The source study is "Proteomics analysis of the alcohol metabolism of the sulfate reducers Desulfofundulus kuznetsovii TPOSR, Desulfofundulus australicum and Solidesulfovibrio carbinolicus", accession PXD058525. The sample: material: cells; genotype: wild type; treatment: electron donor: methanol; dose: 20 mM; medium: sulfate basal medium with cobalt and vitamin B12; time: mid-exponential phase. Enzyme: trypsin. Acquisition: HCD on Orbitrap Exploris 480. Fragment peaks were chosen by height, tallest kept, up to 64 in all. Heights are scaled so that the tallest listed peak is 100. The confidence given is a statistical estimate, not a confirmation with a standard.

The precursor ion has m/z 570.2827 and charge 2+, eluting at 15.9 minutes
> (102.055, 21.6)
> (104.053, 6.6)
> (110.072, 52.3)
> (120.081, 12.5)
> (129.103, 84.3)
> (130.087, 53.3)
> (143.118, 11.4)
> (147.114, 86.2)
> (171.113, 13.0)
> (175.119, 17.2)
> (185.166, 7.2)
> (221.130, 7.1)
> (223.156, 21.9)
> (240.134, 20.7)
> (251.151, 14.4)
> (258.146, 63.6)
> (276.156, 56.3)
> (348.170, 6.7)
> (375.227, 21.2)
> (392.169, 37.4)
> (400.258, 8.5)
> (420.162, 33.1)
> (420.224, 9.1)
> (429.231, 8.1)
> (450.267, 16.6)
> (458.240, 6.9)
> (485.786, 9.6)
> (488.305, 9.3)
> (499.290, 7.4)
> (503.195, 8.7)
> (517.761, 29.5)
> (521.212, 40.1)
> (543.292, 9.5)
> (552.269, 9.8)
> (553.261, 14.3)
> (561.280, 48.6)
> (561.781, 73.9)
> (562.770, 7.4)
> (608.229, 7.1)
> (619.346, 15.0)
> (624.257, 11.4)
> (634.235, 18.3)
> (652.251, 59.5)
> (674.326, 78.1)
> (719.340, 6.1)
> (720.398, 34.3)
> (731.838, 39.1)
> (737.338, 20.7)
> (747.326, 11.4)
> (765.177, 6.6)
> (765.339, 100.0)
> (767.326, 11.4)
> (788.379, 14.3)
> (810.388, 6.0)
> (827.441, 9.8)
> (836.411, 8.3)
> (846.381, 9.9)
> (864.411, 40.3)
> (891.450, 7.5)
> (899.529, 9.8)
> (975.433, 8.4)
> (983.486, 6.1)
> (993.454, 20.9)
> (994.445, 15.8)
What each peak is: 147.114: y1 +K; 276.156: y2 +E; 375.227: y3 +V; 488.305: y4 +L; 619.346: y5 +M; 720.398: y6 +T; 429.231: y7 2+ +H; 420.162: b4; 521.212: b5 +T; 652.251: b6 +M; 765.339: b7 +L; 864.411: b8 +V; 993.454: b9 +E; 129.103: y1-H2O; 130.087: y1-NH3; 258.146: y2-H2O; 420.224: y7-H2O 2+; 503.195: b5-H2O; 634.235: b6-H2O; 747.326: b7-H2O; 846.381: b8-H2O; 975.433: b9-H2O; 392.169: a4; 624.257: a6; 737.338: a7; 836.411: a8; 561.280: parent-H2O 2+; 102.055: E immonium; 104.053: M immonium; 110.072: H immonium
Leading candidate: (-17.03)-QNGHTMLVEK
Confidence in the match: 0.99
Lower-ranked matches: n/a
Molecular formula: C48H78N14O16S | Matched intensity: 65% | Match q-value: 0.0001 | Observed mass: 1138.551 Da | Residues the ladder does not order: Q1-G3